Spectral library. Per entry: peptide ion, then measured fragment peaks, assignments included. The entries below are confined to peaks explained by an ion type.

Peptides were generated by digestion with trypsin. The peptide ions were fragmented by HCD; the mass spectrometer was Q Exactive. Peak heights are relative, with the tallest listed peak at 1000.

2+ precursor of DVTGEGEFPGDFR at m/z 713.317
102.055 <96> immonium E / 120.080 <183> immonium F / 131.081 <67> internal TG-CO / 159.075 <251> internal TG / 175.118 <176> y1 / 187.071 <171> internal GE / 187.107 <802> a2 / 215.102 <489> b2 / 244.091 <75> internal GEG / 270.106 <87> internal PGD /
288.117 <225> internal TGE / 298.139 <63> b3-H2O / 316.148 <146> b3 / 322.186 <997> y2 / 345.138 <57> internal TGEG / 355.160 <159> b4-H2O / 417.174 <61> internal FPGD / 484.199 <57> b5-H2O / 494.233 <59> y4 / 574.260 <72> y5-NH3 /
591.285 <1000> y5 / 738.353 <582> y6 / 867.394 <183> y7 / 924.416 <801> y8 / 1053.456 <183> y9 / 1110.476 <442> y10 / 1211.523 <283> y11
Probability correct: 0.99

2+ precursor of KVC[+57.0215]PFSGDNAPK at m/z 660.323
101.107 <121> a1 / 129.102 <1000> y1-H2O / 130.087 <57> y1-NH3 / 133.042 <47> immonium C(cam) / 147.112 <125> y1 / 210.159 <67> b2-H2O / 226.155 <61> y2-H2O / 228.171 <103> b2 / 244.164 <378> y2 / 260.104 <47> internal VC[+57.0215] /
360.207 <50> a3 / 388.199 <117> b3 / 429.245 <97> y4 / 537.738 <58> y10-H2O++ / 546.742 <114> y10++ / 835.403 <88> y8 / 932.444 <383> y9 / 1092.474 <243> y10
Probability correct: 0.99

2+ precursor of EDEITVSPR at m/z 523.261
84.045 <76> immonium E-H2O / 86.097 <671> immonium L/I / 102.055 <238> a1 / 173.128 <107> internal TV-CO / 175.118 <88> y1 / 183.112 <108> internal TV-H2O / 201.122 <79> internal TV / 215.137 <69> internal IT / 217.081 <90> a2 / 227.065 <224> b2-H2O /
245.076 <182> b2 / 255.144 <104> y2-NH3 / 272.171 <96> y2 / 342.176 <68> y3-NH3 / 356.108 <154> b3-H2O / 359.202 <343> y3 / 374.120 <169> b3 / 458.270 <255> y4 / 559.318 <1000> y5 / 672.404 <226> y6 /
801.442 <88> y7
Probability correct: 0.99

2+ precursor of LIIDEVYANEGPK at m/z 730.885
129.102 <50> y1-H2O / 136.075 <146> immonium Y / 199.180 <1000> a2 / 201.123 <70> internal ID-CO / 227.175 <637> b2 / 229.118 <154> internal ID / 244.165 <66> y2 / 245.076 <77> internal DE / 301.187 <242> y3 / 315.129 <44> internal ANE /
342.201 <42> internal IID / 344.145 <99> internal DEV / 358.160 <204> internal IDE / 412.217 <42> y4-H2O / 430.230 <110> y4 / 455.286 <56> b4 / 457.231 <91> internal IDEV / 471.245 <96> internal IIDE / 478.194 <43> internal YANE / 527.247 <46> y5-NH3 /
544.273 <182> y5 / 584.329 <44> b5 / 615.308 <289> y6 / 778.372 <609> y7 / 877.440 <306> y8 / 988.466 <36> y9-H2O / 1006.483 <230> y9 / 1104.488 <49> y10-NH3 / 1121.509 <548> y10 / 1216.587 <36> y11-H2O /
1234.593 <534> y11
Probability correct: 0.99